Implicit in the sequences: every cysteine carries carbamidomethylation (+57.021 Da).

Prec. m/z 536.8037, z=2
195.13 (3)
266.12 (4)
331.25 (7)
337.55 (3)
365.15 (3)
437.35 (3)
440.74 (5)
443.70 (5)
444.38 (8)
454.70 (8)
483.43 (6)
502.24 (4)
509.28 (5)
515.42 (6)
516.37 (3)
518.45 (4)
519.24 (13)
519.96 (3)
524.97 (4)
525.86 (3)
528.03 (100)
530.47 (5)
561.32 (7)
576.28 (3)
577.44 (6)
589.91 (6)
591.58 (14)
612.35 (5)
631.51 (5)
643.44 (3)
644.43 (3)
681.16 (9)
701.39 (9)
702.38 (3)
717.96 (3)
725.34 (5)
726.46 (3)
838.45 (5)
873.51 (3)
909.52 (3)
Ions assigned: {"y3": 331.25, "y8++": 437.35, "y4": 444.38, "y5": 515.42, "p-H2O++": 528.03, "b6-NH3": 612.35, "y6": 643.44, "b7-NH3": 725.34, "b7-NH3 13C": 726.46, "b8-NH3": 838.45, "y8": 873.51, "b9-NH3": 909.52}
Peptide: QATEQAILAK
Match probability: 99%
Modified residues: none
Chemical formula: C46H81N13O16
Monoisotopic mass: 1071.5924 Da
Intensity explained: 50%
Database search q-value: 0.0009
Taxon: Chlamydomonas reinhardtii
Precursor neutral mass: 1071.593 Da

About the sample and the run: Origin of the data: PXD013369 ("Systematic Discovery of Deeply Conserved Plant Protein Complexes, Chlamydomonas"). Organism(s): Chlamydomonas reinhardtii. Conditions of this sample: run type: fraction series; strain: UTEX 2337 (cell wall-less); material: whole cells; extract: nuclear extract (CelLytic PN kit); method: size exclusion fractionation (BioSep-SEC-s4000), Orbitrap Fusion; fraction: 27. Enzymatic digestion was performed using trypsin. Fragment m/z values are accurate only to about 0.5.